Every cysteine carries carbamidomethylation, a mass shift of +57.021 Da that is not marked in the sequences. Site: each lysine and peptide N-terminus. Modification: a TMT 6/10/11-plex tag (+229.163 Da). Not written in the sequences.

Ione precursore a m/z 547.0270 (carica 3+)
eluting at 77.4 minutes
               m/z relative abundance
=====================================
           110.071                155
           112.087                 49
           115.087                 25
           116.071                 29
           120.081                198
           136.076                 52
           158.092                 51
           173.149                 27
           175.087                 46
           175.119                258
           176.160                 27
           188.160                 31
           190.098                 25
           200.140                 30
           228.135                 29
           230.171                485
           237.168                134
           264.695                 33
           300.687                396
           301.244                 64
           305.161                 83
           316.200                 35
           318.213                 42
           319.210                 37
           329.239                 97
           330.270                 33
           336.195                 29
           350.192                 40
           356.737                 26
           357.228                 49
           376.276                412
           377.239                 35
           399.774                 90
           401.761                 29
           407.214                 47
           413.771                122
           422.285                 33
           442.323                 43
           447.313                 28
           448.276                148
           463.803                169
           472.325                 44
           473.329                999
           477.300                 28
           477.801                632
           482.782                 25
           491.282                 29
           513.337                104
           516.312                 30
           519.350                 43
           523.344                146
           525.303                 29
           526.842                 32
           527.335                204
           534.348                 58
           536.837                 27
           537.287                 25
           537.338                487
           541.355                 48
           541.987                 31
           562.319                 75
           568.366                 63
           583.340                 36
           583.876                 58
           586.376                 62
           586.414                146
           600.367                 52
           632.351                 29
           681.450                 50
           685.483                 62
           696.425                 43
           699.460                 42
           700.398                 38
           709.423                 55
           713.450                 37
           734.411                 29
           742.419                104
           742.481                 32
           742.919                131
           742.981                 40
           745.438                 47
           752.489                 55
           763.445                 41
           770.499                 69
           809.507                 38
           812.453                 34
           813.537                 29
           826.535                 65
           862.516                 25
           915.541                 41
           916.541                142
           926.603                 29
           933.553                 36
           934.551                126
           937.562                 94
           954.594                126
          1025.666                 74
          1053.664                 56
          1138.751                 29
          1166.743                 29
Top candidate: RVDILQVLPK (99%)
Explained intensity: 50%
Bond coverage: 7 of 9
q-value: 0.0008
Taxon: Synechococcus elongatus
Order not shown by the fragments: R1-D3
Ion assignments: 112.087 is imm(R-17); 200.140 is int QV-28; 228.135 is int QV; 230.171 is whole tag; 237.168 is y2(2+); 300.687 is b3(2+); 357.228 is b4(2+); 376.276 is y1; 413.771 is b5(2+); 473.329 is y2; 477.801 is b6(2+); 527.335 is b7(2+); 541.355 is precursor-17(3+); 583.340 is b3-17; 583.876 is b8(2+); 586.414 is y3; 600.367 is b3; 685.483 is y4; 696.425 is b4-17; 713.450 is b4; 809.507 is b5-17; 813.537 is y5; 826.535 is b5; 926.603 is a6; 937.562 is b6-17; 954.594 is b6; 1025.666 is a7; 1053.664 is b7; 1138.751 is a8; 1166.743 is b8

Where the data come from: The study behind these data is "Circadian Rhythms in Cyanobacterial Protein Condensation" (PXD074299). Sample from Synechococcus elongatus PCC 7942 = FACHB-805. Pellet and supernatant proteins chloroform-methanol extracted, trypsin digested, TMT labelled and fractionated; nano C18 Reprosil column, 180 min ACN gradient, Orbitrap Fusion Lumos DDA top20 HCD. Experimental condition: strain: PCC 7942; time: dusk; extract: insoluble pellet fraction. The proteins underwent trypsin digestion. Instrument and fragmentation method: Orbitrap Fusion Lumos, HCD.